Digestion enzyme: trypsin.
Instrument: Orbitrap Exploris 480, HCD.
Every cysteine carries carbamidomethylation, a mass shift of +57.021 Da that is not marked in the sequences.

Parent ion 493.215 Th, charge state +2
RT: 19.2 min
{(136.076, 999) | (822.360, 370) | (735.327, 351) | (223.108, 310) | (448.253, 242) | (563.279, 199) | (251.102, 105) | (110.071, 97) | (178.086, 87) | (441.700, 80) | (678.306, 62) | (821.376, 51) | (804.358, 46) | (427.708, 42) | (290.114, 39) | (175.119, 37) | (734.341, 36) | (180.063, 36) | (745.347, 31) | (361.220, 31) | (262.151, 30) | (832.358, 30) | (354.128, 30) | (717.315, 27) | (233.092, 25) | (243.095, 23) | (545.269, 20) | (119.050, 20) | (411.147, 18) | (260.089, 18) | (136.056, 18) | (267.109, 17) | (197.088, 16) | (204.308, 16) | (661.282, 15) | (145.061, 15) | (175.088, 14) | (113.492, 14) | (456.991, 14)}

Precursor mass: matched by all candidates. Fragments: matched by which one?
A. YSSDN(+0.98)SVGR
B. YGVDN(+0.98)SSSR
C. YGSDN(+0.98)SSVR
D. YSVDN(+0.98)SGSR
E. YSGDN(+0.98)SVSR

Answer: E

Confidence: 99%
Ion assignments: y1 = 175.119, y2 = 262.151, y3 = 361.220, y4 = 448.253, y5 = 563.279, y6 = 678.306, y7 = 735.327, y8 = 822.360, b2 = 251.102, y5-H2O = 545.269, y6-NH3 = 661.282, y7-H2O = 717.315, b2-H2O = 233.092, b3-H2O = 290.114, a2 = 223.108, internal-SG = 145.061, internal-SGD = 260.089, immonium Y = 136.076